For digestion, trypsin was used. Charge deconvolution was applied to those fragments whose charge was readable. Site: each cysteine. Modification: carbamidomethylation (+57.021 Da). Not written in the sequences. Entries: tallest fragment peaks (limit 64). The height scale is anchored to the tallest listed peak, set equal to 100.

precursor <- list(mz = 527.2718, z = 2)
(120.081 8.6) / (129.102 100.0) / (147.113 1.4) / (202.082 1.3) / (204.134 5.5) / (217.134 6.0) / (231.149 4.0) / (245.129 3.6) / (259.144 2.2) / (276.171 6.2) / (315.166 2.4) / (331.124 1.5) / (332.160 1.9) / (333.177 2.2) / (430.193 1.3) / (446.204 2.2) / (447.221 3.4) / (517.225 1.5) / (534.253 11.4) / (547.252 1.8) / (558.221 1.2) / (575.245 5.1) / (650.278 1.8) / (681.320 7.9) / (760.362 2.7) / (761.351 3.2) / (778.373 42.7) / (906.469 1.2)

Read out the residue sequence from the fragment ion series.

The 2+ precursor ion, m/z 527.2718, has neutral mass 1052.529 Da.

Starting from water plus a proton (19.018), the y series reads from the C-terminus:
y1 147.113: +128.095 = K
y2 204.134: +57.021 = G
y3 333.177: +129.043 = E
y4 447.221: +114.044 = N
y5 534.253: +87.032 = S
y6 681.320: +147.067 = F
y7 778.373: +97.053 = P
y8 906.469: +128.096 = K
The whole peptide (MH+) lies 147.07 above the last y ion, matching F

The peptide matched here is FKPFSNEGK; its mass is calculated as 1052.529 Da.

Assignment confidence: 0.99
Ion assignments:
* 120.081 = F immonium
* 129.102 = y1-18
* 147.113 = y1
* 202.082 = internal-SN
* 204.134 = y2
* 217.134 = internal-PF-28
* 245.129 = internal-PF
* 259.144 = b2-17
* 276.171 = b2
* 315.166 = y3-18
* 331.124 = internal-SNE
* 332.160 = y6-18^2+
* 333.177 = y3
* 430.193 = y4-17
* 446.204 = internal-PFSN
* 447.221 = y4
* 517.225 = y5-17
* 534.253 = y5
* 575.245 = internal-PFSNE
* 681.320 = y6
* 760.362 = y7-18
* 761.351 = y7-17
* 778.373 = y7
* 906.469 = y8